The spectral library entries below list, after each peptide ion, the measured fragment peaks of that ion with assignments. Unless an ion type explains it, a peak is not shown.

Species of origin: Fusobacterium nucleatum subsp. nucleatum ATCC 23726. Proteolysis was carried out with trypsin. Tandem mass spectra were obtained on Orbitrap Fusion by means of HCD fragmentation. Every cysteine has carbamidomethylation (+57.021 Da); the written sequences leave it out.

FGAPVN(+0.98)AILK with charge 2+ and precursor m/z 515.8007
120.080  76.7 (immonium F)
129.102  21.1 (y1-H2O)
130.086  8.4 (y1-NH3)
141.103  2.5 (internal AP-CO)
147.113  16.9 (y1)
169.100  3.1 (internal AP)
169.133  16.5 (internal PV-CO)
177.102  17.2 (a2)
187.073  2.2 (internal N(+0.98)A)
197.129  7.9 (internal PV)
205.098  100.0 (b2)
242.189  3.0 (y2-H2O)
260.198  16.0 (y2)
276.136  9.0 (b3)
286.141  2.9 (internal VN(+0.98)A)
300.158  6.7 (internal N(+0.98)AI)
312.158  19.6 (internal PVN(+0.98))
373.285  6.7 (y3)
378.239  40.2 (y7++)
383.195  39.0 (internal APVN(+0.98))
413.245  3.2 (internal N(+0.98)AIL)
444.323  10.0 (y4)
496.280  23.2 (internal PVN(+0.98)AI)
559.350  20.7 (y5)
609.365  5.7 (internal PVN(+0.98)AIL)
658.421  17.0 (y6)
755.474  43.8 (y7)
826.517  4.5 (y8)
883.528  16.4 (y9)
Estimated probability: 99%